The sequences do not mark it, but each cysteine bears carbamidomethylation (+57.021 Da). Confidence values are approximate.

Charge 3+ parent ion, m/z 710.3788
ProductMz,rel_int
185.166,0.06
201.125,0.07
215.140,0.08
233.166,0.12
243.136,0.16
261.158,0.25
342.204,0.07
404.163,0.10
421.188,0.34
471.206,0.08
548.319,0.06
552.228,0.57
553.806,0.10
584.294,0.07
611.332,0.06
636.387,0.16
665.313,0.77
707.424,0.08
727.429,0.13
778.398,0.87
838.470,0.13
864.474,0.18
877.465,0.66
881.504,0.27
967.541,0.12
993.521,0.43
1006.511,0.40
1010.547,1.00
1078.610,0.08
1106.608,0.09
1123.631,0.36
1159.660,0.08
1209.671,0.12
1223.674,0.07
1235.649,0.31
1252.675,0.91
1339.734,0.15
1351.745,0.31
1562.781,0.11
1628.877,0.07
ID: FLVHNVK(+43.01)ELEVLLMCNK
ID confidence: very likely
Mods: carbamylation on K7 | Precursor mass error: -1.3 ppm | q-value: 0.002 | From protein: Large ribosomal subunit protein eL32 (RPL32, P62910) | Location: 77-93 | Organism: Homo sapiens
Fragment annotation: {"b(8)+": 1010.547, "b(10)+": 1252.675, "y(6)+": 778.398, "y(5)+": 665.313, "y(7)+": 877.465, "y(4)+": 552.228, "b(8)-NH3+": 993.521, "y(8)+": 1006.511, "b(9)+": 1123.631, "y(3)+": 421.188, "b(11)+": 1351.745, "b(10)-NH3+": 1235.649, "b(7)+": 881.504, "b(2)+": 261.158, "b(7)-NH3+": 864.474, "int(EL)": 243.136, "a(2)+": 233.166, "b(9)-NH3++": 553.806, "y(3)-NH3+": 404.163, "b(9)-NH3+": 1106.608, "int(EL-CO)": 215.140, "int(LEV)": 342.204, "b(5)+": 611.332}

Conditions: The sample under study is from Homo sapiens. RNA pull-down; on-bead reduction (DTT), alkylation (iodoacetamide) in urea, trypsin digestion overnight; Evosep One 30 samples/day (44 min) on 15 cm C18 column; Orbitrap Exploris 480, positive mode, top-20 HCD data-dependent acquisition. Protein cleavage by trypsin. Data acquired on Orbitrap Exploris 480. The software merged each recognised isotope cluster into one peak at charge 1.